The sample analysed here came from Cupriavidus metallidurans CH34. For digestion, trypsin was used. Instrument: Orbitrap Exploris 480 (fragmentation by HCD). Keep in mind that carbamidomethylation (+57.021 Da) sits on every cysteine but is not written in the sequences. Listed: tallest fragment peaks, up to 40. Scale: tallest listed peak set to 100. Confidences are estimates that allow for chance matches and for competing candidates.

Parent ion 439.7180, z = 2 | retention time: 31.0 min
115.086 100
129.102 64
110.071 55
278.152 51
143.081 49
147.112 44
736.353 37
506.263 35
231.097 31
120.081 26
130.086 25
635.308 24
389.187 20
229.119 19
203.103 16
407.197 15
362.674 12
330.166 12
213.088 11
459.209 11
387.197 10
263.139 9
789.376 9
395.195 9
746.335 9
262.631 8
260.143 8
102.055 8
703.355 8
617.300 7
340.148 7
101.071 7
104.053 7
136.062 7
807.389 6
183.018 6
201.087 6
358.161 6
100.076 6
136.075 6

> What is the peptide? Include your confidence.
AATEVEMK
Posterior probability: 99%

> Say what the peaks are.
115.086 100 [a2]
129.102 64 [y1-H2O]
110.071 55 [unassigned]
278.152 51 [y2]
143.081 49 [b2]
147.112 44 [y1]
736.353 37 [y6]
506.263 35 [y4]
231.097 31 [int. TE]
120.081 26 [unassigned]
130.086 25 [y1-NH3]
635.308 24 [y5]
389.187 20 [y3-H2O]
229.119 19 [int. EV]
203.103 16 [int. TE-CO]
407.197 15 [y3]
362.674 12 [unassigned]
330.166 12 [int. TEV]
213.088 11 [int. TE-H2O]
459.209 11 [int. TEVE]
387.197 10 [unassigned]
263.139 9 [unassigned]
789.376 9 [y7-H2O]
395.195 9 [y7-H2O^2+]
746.335 9 [unassigned]
262.631 8 [unassigned]
260.143 8 [y2-H2O]
102.055 8 [imm. E]
703.355 8 [unassigned]
617.300 7 [y5-H2O]
340.148 7 [int. EVE-H2O]
101.071 7 [unassigned]
104.053 7 [imm. M]
136.062 7 [unassigned]
807.389 6 [y7]
183.018 6 [unassigned]
201.087 6 [unassigned]
358.161 6 [int. EVE]
100.076 6 [unassigned]
136.075 6 [unassigned]

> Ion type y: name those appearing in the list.
y1, y2, y3, y4, y5, y6 and y7.

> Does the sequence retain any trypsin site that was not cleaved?
No missed sites.